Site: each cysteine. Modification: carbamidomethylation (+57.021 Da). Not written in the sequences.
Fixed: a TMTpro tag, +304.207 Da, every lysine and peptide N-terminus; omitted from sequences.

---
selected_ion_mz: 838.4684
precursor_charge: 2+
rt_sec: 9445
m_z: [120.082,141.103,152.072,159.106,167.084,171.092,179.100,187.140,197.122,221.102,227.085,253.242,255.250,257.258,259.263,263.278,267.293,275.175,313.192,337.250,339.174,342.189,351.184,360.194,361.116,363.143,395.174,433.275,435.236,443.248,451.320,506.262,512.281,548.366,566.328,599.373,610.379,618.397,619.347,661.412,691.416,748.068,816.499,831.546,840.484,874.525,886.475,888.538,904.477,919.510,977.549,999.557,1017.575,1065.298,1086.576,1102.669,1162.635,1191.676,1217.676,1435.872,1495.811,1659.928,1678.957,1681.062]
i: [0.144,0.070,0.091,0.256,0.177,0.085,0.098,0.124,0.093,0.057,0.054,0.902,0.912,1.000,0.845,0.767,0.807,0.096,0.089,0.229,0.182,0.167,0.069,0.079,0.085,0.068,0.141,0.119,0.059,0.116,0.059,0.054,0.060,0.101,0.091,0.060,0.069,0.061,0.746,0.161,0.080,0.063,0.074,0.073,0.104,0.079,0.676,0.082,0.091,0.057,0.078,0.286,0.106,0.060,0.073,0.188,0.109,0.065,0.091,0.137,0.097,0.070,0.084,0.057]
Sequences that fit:
1) GAWPSTLLSVQNV - high
Error: -2.6 ppm
Share of listed intensity explained: 18%
Cleavages seen: 6 of 12
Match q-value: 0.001
Taxon: Cricetulus griseus
Fragment annotation:
| m/z | ion |
|---|---|
| 360.194 | y3 |
| 433.275 | b2 |
| 619.347 | b3 |
| 904.477 | b6 |
| 1017.575 | b7 |
| 1217.676 | b9 |
| 886.475 | b6-H2O |
| 999.557 | b7-H2O |

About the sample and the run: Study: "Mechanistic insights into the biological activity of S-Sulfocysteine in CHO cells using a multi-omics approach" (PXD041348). The sample was taken from Cricetulus griseus. Sample details: run type: fraction series; strain: CHO-K1 GS; material: cells; extract: tryptic peptides, high pH reversed-phase fraction; fraction: fraction 4. Peptides were generated by digestion with trypsin. Instrument = timsTOF Pro.